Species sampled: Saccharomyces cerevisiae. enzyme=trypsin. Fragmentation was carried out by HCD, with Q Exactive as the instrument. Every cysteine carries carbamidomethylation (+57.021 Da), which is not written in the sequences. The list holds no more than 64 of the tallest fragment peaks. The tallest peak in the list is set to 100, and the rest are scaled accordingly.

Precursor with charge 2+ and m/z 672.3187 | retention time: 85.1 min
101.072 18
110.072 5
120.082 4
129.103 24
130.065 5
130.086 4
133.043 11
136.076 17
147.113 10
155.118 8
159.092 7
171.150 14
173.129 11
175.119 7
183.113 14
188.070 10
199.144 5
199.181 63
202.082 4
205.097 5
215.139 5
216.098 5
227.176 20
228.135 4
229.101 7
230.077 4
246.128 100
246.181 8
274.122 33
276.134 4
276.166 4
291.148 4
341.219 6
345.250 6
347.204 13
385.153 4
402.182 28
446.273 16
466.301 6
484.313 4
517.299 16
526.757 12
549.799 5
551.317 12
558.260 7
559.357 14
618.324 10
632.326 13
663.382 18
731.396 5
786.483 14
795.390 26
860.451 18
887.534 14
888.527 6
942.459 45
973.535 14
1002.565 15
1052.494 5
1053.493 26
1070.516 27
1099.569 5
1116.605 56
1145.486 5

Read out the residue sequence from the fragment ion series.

Precursor neutral mass is 1342.623 Da (m/z 672.3187, charge state 2+).

Series: y; read from: C-terminus; start: water plus a proton (19.018):
y1 147.113: +128.095 = K
y2 246.181: +99.068 = V
y3 345.250: +99.069 = V
y5 517.299: +172.049 = a gap, perhaps D + G
y6 632.326: +115.027 = D
y7 795.390: +163.064 = Y
y8 942.459: +147.069 = F
y9 1070.516: +128.057 = Q
What is left from the last y ion to MH+: 273.11 = a gap, perhaps C(+57.02) + L/I, or S + W

Here is the b series, read from the N-terminus and starting from a proton (1.007):
b2 274.122: +273.115 = a gap, perhaps C(+57.02) + L/I, or S + W
b3 402.182: +128.060 = Q

Combined: [273.115 Da]QFYD[172.049 Da]VVK. These steps give only the mass of each gap.

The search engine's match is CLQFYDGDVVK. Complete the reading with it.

- C[Carbamidomethyl]L: calculated 273.115, observed 273.115
- GD: calculated 172.048, observed 172.049
Total: 1342.623 Da calculated, 1342.623 Da from the precursor.

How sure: very high
Fragment ions:
101.072 imm(Q)
120.082 imm(F)
129.103 y1-H2O+
130.086 y1-NH3+
133.043 a1+
136.076 imm(Y)
147.113 y1+
171.150 int. VV-CO
199.144 int. VV
246.128 a2+
246.181 y2+
274.122 b2+
276.134 int. QF
345.250 y3+
385.153 b3-NH3+
402.182 b3+
517.299 y5+
526.757 y9-H2O++
632.326 y6+
795.390 y7+
942.459 y8+
1053.493 y9-NH3+
1070.516 y9+
Probable co-eluting peptide: LINDTNLIVATR (2+), giving y1+ 175.119, b2+ 227.176, y2+ 276.166, b3+ 341.219, y3+ 347.204, y4+ 446.273, y5+ 559.357, y7+ 786.483, y8+ 887.534, y9+ 1002.565, y10+ 1116.605